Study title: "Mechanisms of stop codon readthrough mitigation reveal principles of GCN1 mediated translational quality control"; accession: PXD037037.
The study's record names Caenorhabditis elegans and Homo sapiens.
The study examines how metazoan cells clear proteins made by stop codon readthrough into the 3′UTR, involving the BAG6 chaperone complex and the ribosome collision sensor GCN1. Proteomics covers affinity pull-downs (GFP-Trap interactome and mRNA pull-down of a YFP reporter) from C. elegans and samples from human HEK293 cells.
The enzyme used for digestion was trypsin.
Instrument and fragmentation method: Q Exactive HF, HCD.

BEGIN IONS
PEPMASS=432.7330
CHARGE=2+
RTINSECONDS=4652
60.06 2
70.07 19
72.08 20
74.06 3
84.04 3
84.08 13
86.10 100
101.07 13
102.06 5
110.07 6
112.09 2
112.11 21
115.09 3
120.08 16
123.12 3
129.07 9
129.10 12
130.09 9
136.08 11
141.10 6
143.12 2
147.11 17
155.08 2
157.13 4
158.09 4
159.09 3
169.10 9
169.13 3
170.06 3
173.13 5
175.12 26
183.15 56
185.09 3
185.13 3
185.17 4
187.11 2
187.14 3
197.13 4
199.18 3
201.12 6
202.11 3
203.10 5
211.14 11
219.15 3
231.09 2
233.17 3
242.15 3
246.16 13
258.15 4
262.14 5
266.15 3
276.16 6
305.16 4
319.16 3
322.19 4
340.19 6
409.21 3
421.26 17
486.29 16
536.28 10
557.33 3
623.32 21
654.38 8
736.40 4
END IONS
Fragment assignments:
  175.12 y1
  536.28 y4
  623.32 y5
  736.40 y6
  242.15 b2
  158.09 y1-NH3
  101.07 a1
  74.06 imm(T)
  84.04 imm(Q-NH3)
  86.10 imm(L/I)
  112.09 imm(R-NH3)
Peptide matches:
  QLSM[+15.9949]TLR (0.95)
Mods: oxidation on M4
Chemical formula: C35H65N11O12S
Monoisotopic mass: 863.4535 Da
Share of listed intensity explained: 32%
Backbone bonds with an ion: 4 of 6
Protein: Cyclin-dependent kinase 16 (CDK16, Q00536)
Position in protein: 10-16
Protein's organism: Homo sapiens